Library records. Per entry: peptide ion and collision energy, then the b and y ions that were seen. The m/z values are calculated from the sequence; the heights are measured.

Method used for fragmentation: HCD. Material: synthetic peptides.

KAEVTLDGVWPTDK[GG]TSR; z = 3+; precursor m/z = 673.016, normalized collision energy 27
175.119|1 y1
200.139|1 b2
262.151|1 y2
329.182|1 b3
363.199|2 y3
379.208|1 b7^2
407.719|2 b8^2
411.209|1 y6^2
428.250|3 b4
459.736|74 y7^2
529.298|2 b5
550.293|7 b10^2
552.775|31 y8^2
605.337|5 y4
642.382|3 b6
720.363|7 y5
757.409|5 b7
814.430|21 b8
821.411|15 y6
913.499|69 b9
918.464|100 y7
1099.578|15 b10
1104.543|12 y8

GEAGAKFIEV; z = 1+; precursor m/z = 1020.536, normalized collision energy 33
187.071|13 b2
258.108|24 b3
315.130|22 b4
386.167|50 b5
514.262|20 b6
635.376|17 y5
661.330|100 b7
706.413|3 y6
774.414|42 b8
834.472|4 y8
903.457|12 b9

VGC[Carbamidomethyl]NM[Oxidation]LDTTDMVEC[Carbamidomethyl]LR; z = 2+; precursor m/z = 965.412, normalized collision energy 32
157.097|3 b2
175.119|24 y1
288.203|11 y2
317.128|15 b3
431.171|4 b4
448.234|29 y3
577.276|44 y4
676.345|23 y5
691.290|4 b6
806.317|8 b7
807.385|39 y6
915.878|4 y15^2
922.412|33 y7
1023.460|39 y8
1124.507|67 y9
1239.534|100 y10
1352.618|59 y11
1499.654|8 y12
1613.697|5 y13

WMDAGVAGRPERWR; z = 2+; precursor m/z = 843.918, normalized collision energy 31
175.119|13 y1
361.198|7 y2
517.299|9 y3
592.326|3 y10^2
627.844|100 y11^2
663.822|5 b12^2
685.358|7 y12^2
743.395|6 y5
756.862|8 b13^2
944.441|8 b9
1041.493|3 b10
1170.536|11 b11
1326.637|5 b12
1512.716|3 b13

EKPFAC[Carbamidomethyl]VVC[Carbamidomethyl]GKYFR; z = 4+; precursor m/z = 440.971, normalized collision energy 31
175.119|24 y1
243.129|16 y3^2
258.145|6 b2
277.471|1 y6^3
310.494|2 y7^3
322.187|10 y2
335.687|4 y5^2
396.860|8 y9^3
415.703|100 y6^2
416.705|9 b7^2
465.237|90 y7^2
466.239|14 b8^2
485.251|40 y3
501.913|4 y12^3
502.266|6 b4
514.771|58 y8^2
594.786|37 y9^2
613.346|10 y4
630.305|7 y10^2
670.367|67 y5
703.839|5 y11^2
733.334|2 b6
830.398|77 y6
832.402|10 b7
929.466|36 y7
931.471|5 b8
1028.535|5 y8

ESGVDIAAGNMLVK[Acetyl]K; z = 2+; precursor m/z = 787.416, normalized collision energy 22
147.113|10 y1
317.218|33 y2
373.172|13 b4
488.199|9 b5
601.283|29 b6
672.320|12 b7
743.357|10 b8
831.476|63 y7
902.513|79 y8
973.550|100 y9
1201.661|50 y11

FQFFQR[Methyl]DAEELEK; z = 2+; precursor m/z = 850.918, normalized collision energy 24
147.113|29 y1
276.155|63 y2
389.239|58 y3
518.282|24 y4
592.280|19 b9^2
656.801|87 b10^2
713.354|85 y11^2
718.362|54 y6
777.865|100 b12^2
833.389|22 y7
983.473|66 b7
1183.553|67 b9
1312.596|68 b10
1425.680|77 b11
1554.722|92 b12

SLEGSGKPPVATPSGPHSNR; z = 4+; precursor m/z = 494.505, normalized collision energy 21
201.123|28 b2
318.158|2 y9^3
330.166|6 b3
426.210|11 y8^2
427.224|2 b9^2
439.562|6 y13^3
476.733|3 y9^2
501.267|3 y15^3
512.252|6 y10^2
530.278|5 y16^3
549.285|48 y17^3
592.299|100 y18^3
610.306|3 y5
658.839|11 y13^2
659.336|8 b7
851.412|3 y8

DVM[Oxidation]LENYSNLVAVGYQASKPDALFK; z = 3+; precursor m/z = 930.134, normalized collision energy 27
147.113|3 y1
215.103|18 b2
294.181|12 y2
362.138|100 b3
407.265|6 y3
475.222|22 b4
478.302|11 y4
604.265|15 b5
662.848|15 y12^2
690.382|18 y6
712.383|7 y13^2
718.308|4 b6
747.901|22 y14^2
797.435|16 y15^2
818.477|4 y7
881.371|11 b7
905.509|9 y8
910.999|16 y17^2
954.515|48 y18^2
976.546|11 y9
1036.047|36 y19^2
1093.068|69 y20^2
1104.605|6 y10
1157.589|61 y21^2
1214.131|40 y22^2
1267.668|8 y11
1287.649|8 y23^2
1324.690|30 y12
1423.758|14 y13
1494.795|23 y14
1593.864|5 y15